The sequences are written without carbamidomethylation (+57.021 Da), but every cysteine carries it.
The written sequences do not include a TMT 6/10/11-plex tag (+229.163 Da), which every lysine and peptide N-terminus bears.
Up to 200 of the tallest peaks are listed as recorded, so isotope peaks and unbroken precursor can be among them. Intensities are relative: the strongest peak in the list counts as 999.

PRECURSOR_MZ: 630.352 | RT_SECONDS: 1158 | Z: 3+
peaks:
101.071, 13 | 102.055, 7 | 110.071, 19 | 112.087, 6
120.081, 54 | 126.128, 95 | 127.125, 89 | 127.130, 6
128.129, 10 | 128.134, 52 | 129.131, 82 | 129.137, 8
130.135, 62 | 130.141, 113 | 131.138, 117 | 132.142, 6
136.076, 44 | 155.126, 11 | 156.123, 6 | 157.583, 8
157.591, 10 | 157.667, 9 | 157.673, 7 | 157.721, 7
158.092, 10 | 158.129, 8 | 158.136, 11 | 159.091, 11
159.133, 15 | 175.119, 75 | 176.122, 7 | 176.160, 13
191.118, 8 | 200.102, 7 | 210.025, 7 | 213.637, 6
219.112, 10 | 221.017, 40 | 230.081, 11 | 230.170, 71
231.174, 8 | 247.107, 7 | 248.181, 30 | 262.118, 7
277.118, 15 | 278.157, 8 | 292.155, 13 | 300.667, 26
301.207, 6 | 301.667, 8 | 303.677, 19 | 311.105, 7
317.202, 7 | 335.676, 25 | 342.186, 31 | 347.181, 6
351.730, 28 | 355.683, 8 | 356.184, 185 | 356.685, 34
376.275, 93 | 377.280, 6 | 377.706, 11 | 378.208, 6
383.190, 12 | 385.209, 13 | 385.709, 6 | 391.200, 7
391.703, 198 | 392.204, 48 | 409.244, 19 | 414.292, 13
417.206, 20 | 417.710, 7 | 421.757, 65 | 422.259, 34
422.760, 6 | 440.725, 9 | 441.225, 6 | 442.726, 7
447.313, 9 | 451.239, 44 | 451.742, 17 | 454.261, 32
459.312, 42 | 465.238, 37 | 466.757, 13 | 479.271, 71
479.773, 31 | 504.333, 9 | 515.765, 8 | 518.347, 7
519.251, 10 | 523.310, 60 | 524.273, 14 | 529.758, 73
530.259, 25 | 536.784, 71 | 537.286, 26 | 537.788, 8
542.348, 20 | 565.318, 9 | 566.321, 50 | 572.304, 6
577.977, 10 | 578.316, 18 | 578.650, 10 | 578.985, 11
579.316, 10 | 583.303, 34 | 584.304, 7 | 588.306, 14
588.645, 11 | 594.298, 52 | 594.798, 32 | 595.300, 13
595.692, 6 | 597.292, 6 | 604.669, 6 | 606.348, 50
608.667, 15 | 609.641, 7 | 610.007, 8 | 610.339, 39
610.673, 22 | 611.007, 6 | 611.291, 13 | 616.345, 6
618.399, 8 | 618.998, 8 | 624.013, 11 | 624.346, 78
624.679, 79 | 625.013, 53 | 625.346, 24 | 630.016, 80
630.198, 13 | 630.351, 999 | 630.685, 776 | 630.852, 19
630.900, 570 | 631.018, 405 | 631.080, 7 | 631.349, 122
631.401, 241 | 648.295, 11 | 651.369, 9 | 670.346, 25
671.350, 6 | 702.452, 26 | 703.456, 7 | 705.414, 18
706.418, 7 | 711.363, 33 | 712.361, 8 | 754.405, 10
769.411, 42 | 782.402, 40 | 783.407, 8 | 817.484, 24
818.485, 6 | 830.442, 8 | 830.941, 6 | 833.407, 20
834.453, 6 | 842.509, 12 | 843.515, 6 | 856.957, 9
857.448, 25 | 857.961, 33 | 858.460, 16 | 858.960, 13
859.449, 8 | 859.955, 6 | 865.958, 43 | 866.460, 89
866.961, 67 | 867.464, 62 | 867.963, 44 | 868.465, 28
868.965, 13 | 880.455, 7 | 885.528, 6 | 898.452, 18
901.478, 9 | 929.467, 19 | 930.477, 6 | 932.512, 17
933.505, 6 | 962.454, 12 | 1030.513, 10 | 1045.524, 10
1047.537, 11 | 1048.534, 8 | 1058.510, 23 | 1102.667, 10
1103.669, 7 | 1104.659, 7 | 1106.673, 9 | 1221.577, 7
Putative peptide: KDDDDKFYR
Estimated probability: 0.98
Explained intensity: 53%; Protein match: GAF domain-containing protein (E8L03_14045, A0ABX6NK19); Protein positions: 243-251; Measured neutral mass: 1888.034 Da; Order not shown by the fragments: K1-D2, K6-Y8
What each peak is:
immonium R-17	112.087
immonium F	120.081
reporter ion	126.128
reporter ion	127.125
reporter ion	127.130
reporter ion	128.129
reporter ion	128.134
reporter ion	129.131
reporter ion	129.137
reporter ion	130.135
reporter ion	130.141
reporter ion	131.138
reporter ion 13C	132.142
immonium Y	136.076
y1-17	158.092
y1	175.119
y1 13C	176.122
cleaved tag	230.170
cleaved tag 13C	231.174
b2(2+)	351.730
b3(2+)	409.244
y4(2+)	421.757
y4(2+) 13C	422.259
y4(2+) 13C2	422.760
b4(2+)	466.757
y5(2+)	479.271
y5(2+) 13C	479.773
b5(2+)	524.273
y6(2+)	536.784
y6(2+) 13C	537.286
y6(2+) 13C2	537.788
y7(2+)	594.298
y7(2+) 13C	594.798
y7(2+) 13C2	595.300
precursor-18(3+)	624.346
precursor-18(3+) 13C	624.679
precursor-18(3+) 13C2	625.013
precursor-18(3+) 13C3	625.346
precursor(3+)	630.351
precursor(3+) 13C	630.685
precursor(3+) 13C2	631.018
precursor(3+) 13C3	631.349
b2	702.452
b2 13C	703.456
b3	817.484
b3 13C	818.485
y4	842.509
y4 13C	843.515
b8(2+)	857.961
b8(2+) 13C	858.460
b8(2+) 13C2	858.960
b4	932.512
b5-17	1030.513
b5	1047.537
b5 13C	1048.534
Another precursor seems to contribute: SHEQAFEYM(ox)M(ox)K, charge 3, m/z 630.98; its peaks: y1 376.275, b2 454.261, y2 523.310, b3 583.303, y3 670.346, b4 711.363, b5 782.402, y4 833.407, b6 929.467, y5 962.454, b7 1058.510, b8 1221.577

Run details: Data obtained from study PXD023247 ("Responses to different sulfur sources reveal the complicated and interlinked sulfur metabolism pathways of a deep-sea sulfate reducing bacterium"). Taxon: Oceanidesulfovibrio marinus. Enzymatic digestion was performed using trypsin. Fragment spectra were generated by HCD and measured on Q Exactive Plus.